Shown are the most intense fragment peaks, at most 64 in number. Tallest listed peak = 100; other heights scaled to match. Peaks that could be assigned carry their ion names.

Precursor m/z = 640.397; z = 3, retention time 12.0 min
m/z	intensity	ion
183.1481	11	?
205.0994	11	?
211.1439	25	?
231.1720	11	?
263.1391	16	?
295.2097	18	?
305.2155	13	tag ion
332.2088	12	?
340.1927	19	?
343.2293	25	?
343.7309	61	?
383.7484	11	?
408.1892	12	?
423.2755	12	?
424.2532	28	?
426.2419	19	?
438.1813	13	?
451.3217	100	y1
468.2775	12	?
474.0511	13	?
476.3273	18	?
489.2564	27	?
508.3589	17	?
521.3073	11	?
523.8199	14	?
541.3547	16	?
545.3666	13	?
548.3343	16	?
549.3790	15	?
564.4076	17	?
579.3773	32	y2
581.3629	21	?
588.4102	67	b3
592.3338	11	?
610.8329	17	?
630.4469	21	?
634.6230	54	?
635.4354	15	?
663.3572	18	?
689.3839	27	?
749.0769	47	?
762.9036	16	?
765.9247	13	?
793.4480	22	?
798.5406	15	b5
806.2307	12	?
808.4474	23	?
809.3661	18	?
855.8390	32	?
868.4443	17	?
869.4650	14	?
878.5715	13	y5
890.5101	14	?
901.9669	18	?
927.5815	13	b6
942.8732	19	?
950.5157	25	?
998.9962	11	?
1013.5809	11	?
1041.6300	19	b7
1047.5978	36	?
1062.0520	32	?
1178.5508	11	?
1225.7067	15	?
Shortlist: {"[TMTpro]-GIIPLENLSVQK[TMTpro]": "very high"}
Modifications: a TMTpro tag on the N-terminus and a TMTpro tag on K12; Formula: C75[13C]14H153N17[15N]4O24; Theoretical neutral mass: 1918.1748 Da; Share of listed intensity explained: 20%; Protein match: Cytohesin-4 (CYTH4, Q9UIA0); Protein positions: 301-312; Stretches of unproven order: G1-I3, P4-L5, L8-V10

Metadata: The sample was taken from Homo sapiens. The sample: run type: fraction series; material: spinal cord tissue; extract: high-pH reversed-phase peptide fraction; fraction: 24. Proteolysis: trypsin. The mass spectrometer used was Orbitrap Astral, with HCD as the fragmentation method.